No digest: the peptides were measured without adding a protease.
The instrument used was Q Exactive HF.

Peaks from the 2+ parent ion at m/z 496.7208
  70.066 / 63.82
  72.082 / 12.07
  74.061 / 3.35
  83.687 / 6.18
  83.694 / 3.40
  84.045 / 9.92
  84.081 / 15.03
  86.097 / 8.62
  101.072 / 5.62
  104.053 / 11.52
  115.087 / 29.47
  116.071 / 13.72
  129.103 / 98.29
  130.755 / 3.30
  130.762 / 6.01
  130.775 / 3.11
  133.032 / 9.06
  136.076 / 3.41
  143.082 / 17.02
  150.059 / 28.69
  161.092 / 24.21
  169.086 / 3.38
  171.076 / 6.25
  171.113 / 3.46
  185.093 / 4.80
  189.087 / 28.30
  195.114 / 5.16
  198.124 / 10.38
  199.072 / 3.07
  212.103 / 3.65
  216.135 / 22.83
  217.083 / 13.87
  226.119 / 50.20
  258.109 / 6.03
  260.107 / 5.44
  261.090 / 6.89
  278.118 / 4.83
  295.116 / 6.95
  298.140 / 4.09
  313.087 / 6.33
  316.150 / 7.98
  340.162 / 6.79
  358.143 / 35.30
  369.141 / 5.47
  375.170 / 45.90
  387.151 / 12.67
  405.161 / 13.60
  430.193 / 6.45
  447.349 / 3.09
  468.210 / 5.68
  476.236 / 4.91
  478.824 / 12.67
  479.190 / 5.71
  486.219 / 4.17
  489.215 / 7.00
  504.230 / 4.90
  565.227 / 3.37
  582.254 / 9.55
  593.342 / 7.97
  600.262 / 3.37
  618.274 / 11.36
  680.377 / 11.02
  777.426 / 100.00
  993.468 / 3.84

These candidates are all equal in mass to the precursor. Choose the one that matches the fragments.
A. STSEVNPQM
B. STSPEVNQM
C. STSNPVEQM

Choice A, STSEVNPQM. Looking at matched b and y ions, we get 8 for A, 3 for B and 3 for C.

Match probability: 99%
Identified fragments:
  70.066 immonium P
  72.082 immonium V
  74.061 immonium T
  84.045 immonium E-H2O
  101.072 immonium Q
  104.053 immonium M
  150.059 y1
  161.092 a2
  171.076 b2-H2O
  189.087 b2
  258.109 b3-H2O
  260.107 y2-H2O
  261.090 y2-NH3
  278.118 y2
  298.140 SEV-H2O internal
  316.150 SEV internal
  340.162 NPQ internal
  358.143 y3-NH3
  375.170 y3
  387.151 b4-H2O
  405.161 b4
  430.193 SEVN internal
  476.236 a5
  486.219 b5-H2O
  489.215 y4
  504.230 b5
  600.262 b6-H2O
  618.274 b6